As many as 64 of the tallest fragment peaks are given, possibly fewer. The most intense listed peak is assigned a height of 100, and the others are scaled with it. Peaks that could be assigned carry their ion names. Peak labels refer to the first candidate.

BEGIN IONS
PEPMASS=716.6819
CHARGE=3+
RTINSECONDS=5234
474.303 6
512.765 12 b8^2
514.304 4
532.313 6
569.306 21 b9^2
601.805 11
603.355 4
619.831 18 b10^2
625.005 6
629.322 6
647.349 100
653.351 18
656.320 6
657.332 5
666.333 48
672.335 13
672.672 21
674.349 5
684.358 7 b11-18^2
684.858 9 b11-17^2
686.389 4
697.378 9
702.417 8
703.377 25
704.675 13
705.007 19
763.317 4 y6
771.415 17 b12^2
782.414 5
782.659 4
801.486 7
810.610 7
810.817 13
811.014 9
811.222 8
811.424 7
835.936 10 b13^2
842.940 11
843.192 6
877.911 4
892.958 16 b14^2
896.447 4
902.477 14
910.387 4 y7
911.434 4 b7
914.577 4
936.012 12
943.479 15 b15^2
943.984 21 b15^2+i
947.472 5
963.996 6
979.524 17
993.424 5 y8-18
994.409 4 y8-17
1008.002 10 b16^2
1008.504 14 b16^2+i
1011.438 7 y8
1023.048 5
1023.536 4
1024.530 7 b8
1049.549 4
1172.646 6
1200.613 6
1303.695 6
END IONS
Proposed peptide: RPWDQIDILTFRENTED - firm
Modifications: none
Formula: C94H142N26O32
Precursor mass error: -2.1 ppm
Intensity explained: 28%
Observed mass: 2147.024 Da
Specificity: one end was not made by the enzyme
Residues whose order the peaks leave open: R1-D7

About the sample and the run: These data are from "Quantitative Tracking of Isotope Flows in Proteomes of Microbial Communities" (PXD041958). The sample: organism: acid mine drainage microbial community; material: biofilm; time: time point 0; setting: laboratory bioreactor, 40 °C, aerobic. The digesting enzyme was trypsin. The peptide ions were fragmented by CID; the mass spectrometer was LTQ Orbitrap Velos.